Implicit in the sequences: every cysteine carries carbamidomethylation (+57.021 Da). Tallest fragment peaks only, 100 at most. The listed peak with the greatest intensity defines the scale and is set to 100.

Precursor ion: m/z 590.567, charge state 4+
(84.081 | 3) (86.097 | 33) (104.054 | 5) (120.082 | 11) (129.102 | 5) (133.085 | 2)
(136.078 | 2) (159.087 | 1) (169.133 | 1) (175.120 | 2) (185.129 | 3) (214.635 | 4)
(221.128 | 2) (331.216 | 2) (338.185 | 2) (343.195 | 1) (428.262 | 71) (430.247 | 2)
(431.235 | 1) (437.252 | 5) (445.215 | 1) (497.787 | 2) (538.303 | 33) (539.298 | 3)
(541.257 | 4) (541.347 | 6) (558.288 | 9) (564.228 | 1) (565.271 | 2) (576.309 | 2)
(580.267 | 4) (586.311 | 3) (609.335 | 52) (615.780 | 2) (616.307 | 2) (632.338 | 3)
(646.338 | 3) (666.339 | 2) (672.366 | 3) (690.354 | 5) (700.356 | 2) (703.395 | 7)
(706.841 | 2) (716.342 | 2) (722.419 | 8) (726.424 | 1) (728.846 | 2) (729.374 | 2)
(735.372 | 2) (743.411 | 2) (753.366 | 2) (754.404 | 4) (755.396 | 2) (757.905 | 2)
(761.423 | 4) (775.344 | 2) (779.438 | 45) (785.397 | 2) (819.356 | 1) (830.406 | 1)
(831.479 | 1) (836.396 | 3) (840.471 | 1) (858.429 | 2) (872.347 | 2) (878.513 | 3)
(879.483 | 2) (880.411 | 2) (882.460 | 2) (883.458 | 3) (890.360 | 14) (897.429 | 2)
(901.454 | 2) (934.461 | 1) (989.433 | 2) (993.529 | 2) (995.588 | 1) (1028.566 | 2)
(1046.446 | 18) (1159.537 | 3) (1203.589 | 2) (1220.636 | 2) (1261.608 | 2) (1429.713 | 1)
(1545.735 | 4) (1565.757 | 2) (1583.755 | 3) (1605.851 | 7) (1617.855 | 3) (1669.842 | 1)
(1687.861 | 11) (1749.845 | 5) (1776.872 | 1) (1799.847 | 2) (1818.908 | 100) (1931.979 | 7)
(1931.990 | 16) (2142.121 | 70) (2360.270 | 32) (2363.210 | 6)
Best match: KSVDQPVQTGYKAVDAMIPVGR (highly likely, 90%)
Mods: none
Molecular formula: C103H171N29O32S
Theoretical neutral mass: 2358.2366 Da
Intensity explained: 40%
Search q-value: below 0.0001
Precursor neutral mass: 2358.239 Da
Residues the ladder does not order: K1-Q5, P6-V7, T9-Y11, A13-D15, P19-G21
Peaks accounted for:
84.08: Imm-K-NH3
86.10: Imm-L/I
104.05: Imm-M
136.08: Imm-Y
175.12: y1+
214.64: y4++
428.26: y4+
541.26: b5-NH3+
541.35: y5+
558.29: b5+
586.31: prec-NH3++++
666.34: b12++
743.41: y7+
754.40: b7+
882.46: b8+
901.45: b17-NH3++
1028.57: y10+
1203.59: b11+
1605.85: y15+
1669.84: b16-H2O+
1687.86: b16+
1818.91: b17+
1931.99: b18+

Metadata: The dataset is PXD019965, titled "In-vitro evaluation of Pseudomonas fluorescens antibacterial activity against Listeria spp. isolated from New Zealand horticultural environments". The specimen is from Pseudomonas fluorescens. Sample conditions: material: cells; medium: BHI broth; time: 24 h growth; extract: whole-cell lysate, tryptic digest. The proteins were cleaved with trypsin. Acquired on TripleTOF 6600.